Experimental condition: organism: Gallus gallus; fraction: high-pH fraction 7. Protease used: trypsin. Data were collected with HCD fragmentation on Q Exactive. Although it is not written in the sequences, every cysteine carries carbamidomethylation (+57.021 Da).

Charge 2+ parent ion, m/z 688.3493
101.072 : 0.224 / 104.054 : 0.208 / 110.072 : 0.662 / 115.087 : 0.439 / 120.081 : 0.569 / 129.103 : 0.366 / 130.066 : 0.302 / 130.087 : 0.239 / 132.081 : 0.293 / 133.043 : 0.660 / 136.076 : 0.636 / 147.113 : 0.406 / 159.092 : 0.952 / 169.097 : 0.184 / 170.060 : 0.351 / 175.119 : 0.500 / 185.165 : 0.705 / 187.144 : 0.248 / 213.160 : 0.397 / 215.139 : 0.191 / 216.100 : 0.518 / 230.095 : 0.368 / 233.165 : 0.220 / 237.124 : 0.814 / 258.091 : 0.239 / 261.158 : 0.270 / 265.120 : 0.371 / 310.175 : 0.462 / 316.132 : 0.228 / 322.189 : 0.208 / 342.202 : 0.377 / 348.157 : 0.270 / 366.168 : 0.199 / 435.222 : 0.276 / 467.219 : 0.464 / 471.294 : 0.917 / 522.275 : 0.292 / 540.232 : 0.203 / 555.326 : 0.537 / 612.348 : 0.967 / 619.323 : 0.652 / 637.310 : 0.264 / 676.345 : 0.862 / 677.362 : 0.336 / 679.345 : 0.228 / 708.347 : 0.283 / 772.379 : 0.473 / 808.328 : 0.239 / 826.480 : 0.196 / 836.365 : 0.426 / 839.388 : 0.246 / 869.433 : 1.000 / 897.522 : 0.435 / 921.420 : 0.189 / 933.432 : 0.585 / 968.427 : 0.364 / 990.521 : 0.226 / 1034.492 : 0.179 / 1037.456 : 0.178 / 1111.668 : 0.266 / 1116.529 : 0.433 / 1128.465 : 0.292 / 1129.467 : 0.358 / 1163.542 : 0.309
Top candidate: LVELLMHN(deam)DYK
Certainty: highly likely
Close rivals: none
Modifications: deamidation on N8
Formula: C62H98N14O19S
Monoisotopic mass: 1374.6853 Da
Cleavages seen: 7 of 10
Observed mass: 1374.684 Da
Labelled peaks: 185.165 -> a2, 110.072 -> Imm-H, 136.076 -> Imm-Y, 310.175 -> y2, 147.113 -> y1, 213.160 -> b2, 342.202 -> b3, 129.103 -> y1-H2O, 1163.542 -> y9, 808.328 -> y6, 130.087 -> y1-NH3, 679.345 -> p-H2O^2, 104.054 -> Imm-M, 540.232 -> y4, 921.420 -> y7, 1034.492 -> y8